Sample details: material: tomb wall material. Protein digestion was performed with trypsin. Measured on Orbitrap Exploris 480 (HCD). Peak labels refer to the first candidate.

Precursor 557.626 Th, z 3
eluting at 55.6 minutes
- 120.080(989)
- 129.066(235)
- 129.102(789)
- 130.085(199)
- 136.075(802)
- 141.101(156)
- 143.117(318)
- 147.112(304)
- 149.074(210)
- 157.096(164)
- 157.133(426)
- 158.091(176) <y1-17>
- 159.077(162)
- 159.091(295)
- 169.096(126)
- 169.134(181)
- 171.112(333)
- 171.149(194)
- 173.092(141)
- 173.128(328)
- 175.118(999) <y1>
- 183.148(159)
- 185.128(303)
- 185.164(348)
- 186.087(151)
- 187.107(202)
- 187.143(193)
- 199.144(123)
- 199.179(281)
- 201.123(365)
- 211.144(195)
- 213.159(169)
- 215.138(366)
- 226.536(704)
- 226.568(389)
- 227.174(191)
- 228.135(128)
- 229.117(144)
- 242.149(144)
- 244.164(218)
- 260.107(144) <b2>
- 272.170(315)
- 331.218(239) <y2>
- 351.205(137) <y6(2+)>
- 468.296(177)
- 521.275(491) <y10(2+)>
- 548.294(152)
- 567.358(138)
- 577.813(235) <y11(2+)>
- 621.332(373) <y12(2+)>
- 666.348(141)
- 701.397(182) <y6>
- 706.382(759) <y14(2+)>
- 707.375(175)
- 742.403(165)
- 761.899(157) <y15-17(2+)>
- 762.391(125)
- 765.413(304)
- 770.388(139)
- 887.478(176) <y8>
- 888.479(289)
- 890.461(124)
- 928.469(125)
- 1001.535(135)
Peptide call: MQGLSLGPADLAADRR
Probability: 0.99
Modified residues: none; Cleavages seen: 8 of 15; Precursor neutral mass: 1669.856 Da; Order taken from the database: M1-Q2, G3-L4, G7-P8, A9-D10, L11-D14